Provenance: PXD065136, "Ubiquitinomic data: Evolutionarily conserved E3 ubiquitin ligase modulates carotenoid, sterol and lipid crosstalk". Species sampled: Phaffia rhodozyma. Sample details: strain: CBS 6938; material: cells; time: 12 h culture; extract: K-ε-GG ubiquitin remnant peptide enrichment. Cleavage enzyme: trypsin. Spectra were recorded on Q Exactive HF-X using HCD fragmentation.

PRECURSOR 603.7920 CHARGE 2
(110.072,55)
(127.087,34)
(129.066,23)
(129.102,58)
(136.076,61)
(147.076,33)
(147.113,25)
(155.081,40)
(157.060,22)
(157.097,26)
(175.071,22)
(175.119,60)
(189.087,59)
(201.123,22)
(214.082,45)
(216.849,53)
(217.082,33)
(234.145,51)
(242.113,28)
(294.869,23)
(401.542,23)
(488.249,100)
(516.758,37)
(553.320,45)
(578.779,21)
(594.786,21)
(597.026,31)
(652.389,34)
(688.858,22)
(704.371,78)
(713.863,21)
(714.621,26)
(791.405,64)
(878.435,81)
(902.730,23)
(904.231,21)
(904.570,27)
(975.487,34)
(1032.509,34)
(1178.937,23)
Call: SSGPSSGGWGLSK, almost certain, 99%
Modifications: none; Calculated mass: 1205.5677 Da; Intensity explained: 54%; From protein: Guanine nucleotide exchange factor (A0A0F7SHV9); Location: 577-589; Measured neutral mass: 1205.569 Da
Identified fragments:
(110.072,55) [unassigned]
(127.087,34) [internal GP-CO]
(129.066,23) [unassigned]
(129.102,58) [y1-H2O]
(136.076,61) [unassigned]
(147.076,33) [a2]
(147.113,25) [y1]
(155.081,40) [internal GP]
(157.060,22) [b2-H2O]
(157.097,26) [unassigned]
(175.071,22) [b2]
(175.119,60) [unassigned]
(189.087,59) [unassigned]
(201.123,22) [internal LS]
(214.082,45) [b3-H2O]
(216.849,53) [unassigned]
(217.082,33) [unassigned]
(234.145,51) [y2]
(242.113,28) [internal SGP]
(294.869,23) [unassigned]
(401.542,23) [unassigned]
(488.249,100) [y10++]
(516.758,37) [y11++]
(553.320,45) [unassigned]
(578.779,21) [unassigned]
(594.786,21) [prec-H2O++]
(597.026,31) [unassigned]
(652.389,34) [unassigned]
(688.858,22) [unassigned]
(704.371,78) [y7]
(713.863,21) [unassigned]
(714.621,26) [unassigned]
(791.405,64) [y8]
(878.435,81) [y9]
(902.730,23) [unassigned]
(904.231,21) [unassigned]
(904.570,27) [unassigned]
(975.487,34) [y10]
(1032.509,34) [y11]
(1178.937,23) [unassigned]